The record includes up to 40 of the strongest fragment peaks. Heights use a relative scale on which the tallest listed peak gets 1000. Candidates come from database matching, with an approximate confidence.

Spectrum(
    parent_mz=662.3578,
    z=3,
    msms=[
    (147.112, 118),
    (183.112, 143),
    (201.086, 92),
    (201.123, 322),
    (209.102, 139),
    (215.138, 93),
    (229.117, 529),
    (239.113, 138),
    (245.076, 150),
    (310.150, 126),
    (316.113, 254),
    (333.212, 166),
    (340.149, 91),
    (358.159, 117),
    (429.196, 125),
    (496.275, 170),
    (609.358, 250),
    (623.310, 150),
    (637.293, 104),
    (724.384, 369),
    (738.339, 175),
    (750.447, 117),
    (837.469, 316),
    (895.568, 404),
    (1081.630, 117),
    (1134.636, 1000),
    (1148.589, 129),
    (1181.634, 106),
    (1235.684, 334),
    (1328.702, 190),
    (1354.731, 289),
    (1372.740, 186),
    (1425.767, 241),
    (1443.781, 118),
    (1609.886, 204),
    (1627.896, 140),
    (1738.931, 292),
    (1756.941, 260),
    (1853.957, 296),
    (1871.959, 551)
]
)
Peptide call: IDEAIAHTPTVIDLYSVK [99%]
Error: -0.1 ppm
Matched intensity: 82%
Bonds covered: 14 of 17
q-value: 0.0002
Observed mass: 1984.052 Da
Stretches of unproven order: P9-V11, S16-V17
Ions assigned:
- 1134.636: y10+
- 1871.959: y17+
- 229.117: b2+
- 724.384: y6+
- 1235.684: y11+
- 201.123: a2+
- 837.469: y7+
- 1853.957: y17-H2O+
- 1738.931: y16-H2O+
- 1354.731: y12-H2O+
- 1756.941: y16+
- 316.113: internal-DEA
- 609.358: y5+
- 1425.767: y13-H2O+
- 1609.886: y15-H2O+
- 1372.740: y12+
- 496.275: y4+
- 333.212: y3+
- 245.076: internal-DE
- 1627.896: y15+
- 209.102: internal-AH
- 239.113: internal-HT
- 1148.589: b11+
- 310.150: internal-AHT
- 429.196: b4+
- 1443.781: y13+
- 147.112: y1+
- 358.159: b3+
- 201.086: internal-EA
- 340.149: b3-H2O+

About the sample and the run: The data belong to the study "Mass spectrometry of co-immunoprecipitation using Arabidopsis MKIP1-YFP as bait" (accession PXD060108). The sample is from Arabidopsis thaliana. The sample: strain: Col-0; extract: anti-YFP co-immunoprecipitate. Protease for the digest: trypsin. Instrument of acquisition: Q Exactive. Peaks come from MaxQuant's processed lists, in which most multiply charged fragments are given as 1+.